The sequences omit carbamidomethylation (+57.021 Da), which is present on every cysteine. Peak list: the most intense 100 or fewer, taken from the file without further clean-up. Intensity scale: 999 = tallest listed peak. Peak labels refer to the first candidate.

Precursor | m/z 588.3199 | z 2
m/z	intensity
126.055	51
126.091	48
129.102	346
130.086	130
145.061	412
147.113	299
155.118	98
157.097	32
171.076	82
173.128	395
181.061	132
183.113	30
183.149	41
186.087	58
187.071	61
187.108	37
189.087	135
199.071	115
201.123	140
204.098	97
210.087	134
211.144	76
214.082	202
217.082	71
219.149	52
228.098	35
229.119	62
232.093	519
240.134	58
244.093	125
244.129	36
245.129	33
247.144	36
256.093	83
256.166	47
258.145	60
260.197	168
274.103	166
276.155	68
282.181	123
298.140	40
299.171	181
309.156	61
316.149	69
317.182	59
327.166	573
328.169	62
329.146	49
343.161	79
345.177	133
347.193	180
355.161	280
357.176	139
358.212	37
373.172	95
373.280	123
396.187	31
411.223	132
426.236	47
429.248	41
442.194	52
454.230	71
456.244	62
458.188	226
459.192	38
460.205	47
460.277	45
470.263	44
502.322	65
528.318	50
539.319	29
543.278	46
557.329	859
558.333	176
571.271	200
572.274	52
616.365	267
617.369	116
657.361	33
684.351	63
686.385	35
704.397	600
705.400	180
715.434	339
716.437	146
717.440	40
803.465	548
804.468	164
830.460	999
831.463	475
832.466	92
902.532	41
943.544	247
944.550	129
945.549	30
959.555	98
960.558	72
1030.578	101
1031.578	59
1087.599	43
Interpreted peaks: y1-H2O = 129.102 | y1-NH3 = 130.086 | y1 = 147.113 | a2 = 189.087 | b2-H2O = 199.071 | b2 = 217.082 | int SGV = 244.129 | b3-H2O = 256.093 | int GVV = 256.166 | y2-H2O = 258.145 | b3 = 274.103 | y2 = 276.155 | int PLA = 282.181 | a4 = 345.177 | y3 = 347.193 | b4-H2O = 355.161 | int FPL = 358.212 | b4 = 373.172 | int PLAE = 411.223 | int FPLA = 429.248 | b5-H2O = 454.230 | y4 = 460.277 | y5-H2O = 539.319 | y5 = 557.329 | y5+i = 558.333 | y6-H2O = 686.385 | y6 = 704.397 | y6+i = 705.400 | y7 = 803.465 | y7+i = 804.468 | y8 = 902.532 | y9 = 959.555 | y9+i = 960.558
Best match: ESGVVFPLAEK
Conf.: secure
Mods: none | Molecular formula: C54H86N12O17 | Matched intensity: 38% | Source protein: 60S acidic ribosomal protein P0 (EHI_090400, B1N2Z3) | Protein's organism: Entamoeba histolytica | Observed mass: 1174.625 Da | Stretches of unproven order: E1-S2

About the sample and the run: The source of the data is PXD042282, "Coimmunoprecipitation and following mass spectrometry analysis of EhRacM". Sample species: Entamoeba histolytica HM-1:IMSS. Experimental condition: strain: HM-1:IMSS; material: trophozoites; genotype: empty vector (pEhEx-HA mock); treatment: DSP crosslinking; medium: BIS medium; extract: anti-HA co-immunoprecipitation eluate. Cleavage enzyme: trypsin. Instrument of acquisition: Orbitrap Fusion Lumos.